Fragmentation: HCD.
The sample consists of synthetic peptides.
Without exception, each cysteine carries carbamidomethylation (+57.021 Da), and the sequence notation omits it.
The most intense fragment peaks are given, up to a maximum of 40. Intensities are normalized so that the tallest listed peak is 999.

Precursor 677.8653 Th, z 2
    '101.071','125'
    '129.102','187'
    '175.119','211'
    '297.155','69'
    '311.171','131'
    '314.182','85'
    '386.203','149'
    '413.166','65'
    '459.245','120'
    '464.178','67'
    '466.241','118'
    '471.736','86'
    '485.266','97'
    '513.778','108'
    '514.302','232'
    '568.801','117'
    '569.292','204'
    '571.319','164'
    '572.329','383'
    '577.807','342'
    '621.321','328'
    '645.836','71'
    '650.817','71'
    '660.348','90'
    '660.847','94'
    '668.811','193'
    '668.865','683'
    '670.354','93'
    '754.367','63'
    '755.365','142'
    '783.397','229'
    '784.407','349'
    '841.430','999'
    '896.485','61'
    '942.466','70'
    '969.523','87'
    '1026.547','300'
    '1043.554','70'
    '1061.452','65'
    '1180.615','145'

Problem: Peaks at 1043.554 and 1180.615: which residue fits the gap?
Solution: The observed gap, 137.061, agrees with the residue mass of histidine (H), 137.059.

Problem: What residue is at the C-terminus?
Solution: R, that is, arginine.

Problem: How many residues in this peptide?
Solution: 12 residues long.

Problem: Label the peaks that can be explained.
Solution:
ion	m/z
y1	175.12
y3	459.25
y4	572.33
y6	784.41
y7	841.43
y8	969.52
y8 2+	485.27
y9	1026.55
y9 2+	513.78
y10 2+	577.81
y11 2+	621.32
b4	386.20
b5	514.30
b6	571.32
b8	783.40
b9	896.49
b10	1043.55
b11	1180.62
y10-H2O 2+	568.80
y10-NH3 2+	569.29
b3-H2O	311.17
precursor-H2O 2+	668.87
internal QGK	314.18
immonium Q	101.07

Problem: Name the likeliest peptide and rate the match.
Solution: LSQGKGPDIFHR (prob. 99%)